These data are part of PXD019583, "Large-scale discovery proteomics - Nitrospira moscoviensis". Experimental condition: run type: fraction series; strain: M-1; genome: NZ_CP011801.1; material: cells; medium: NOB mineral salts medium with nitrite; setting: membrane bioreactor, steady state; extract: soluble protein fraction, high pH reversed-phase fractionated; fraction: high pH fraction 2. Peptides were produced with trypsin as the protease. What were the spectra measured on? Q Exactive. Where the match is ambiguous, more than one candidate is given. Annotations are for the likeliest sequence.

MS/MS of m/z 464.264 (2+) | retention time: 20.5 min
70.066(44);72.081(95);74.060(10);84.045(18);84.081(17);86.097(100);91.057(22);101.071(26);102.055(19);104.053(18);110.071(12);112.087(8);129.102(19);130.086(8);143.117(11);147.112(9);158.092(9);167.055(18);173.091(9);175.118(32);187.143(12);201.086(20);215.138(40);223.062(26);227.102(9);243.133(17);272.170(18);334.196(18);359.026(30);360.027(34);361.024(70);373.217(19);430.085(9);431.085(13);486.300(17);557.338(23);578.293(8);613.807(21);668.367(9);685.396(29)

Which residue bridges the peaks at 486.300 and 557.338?
Taking the difference yields 71.038, in agreement with alanine (A), residue mass 71.037.

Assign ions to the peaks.
175.118 y1
272.170 y2
373.217 y3
486.300 y4
557.338 y5
685.396 y6
243.133 b2
158.092 y1-NH3
668.367 y6-NH3
334.196 y6-H2O^2
215.138 a2
70.066 imm P
74.060 imm T
84.045 imm E-H2O
86.097 imm L/I
101.071 imm Q
102.055 imm E
112.087 imm R-NH3

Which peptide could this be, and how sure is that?
LEQAITPR
ID confidence: 99%

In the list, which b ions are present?
b2.

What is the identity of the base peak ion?
m/z 86.097, ion imm L/I, the immonium ion of leucine or isoleucine.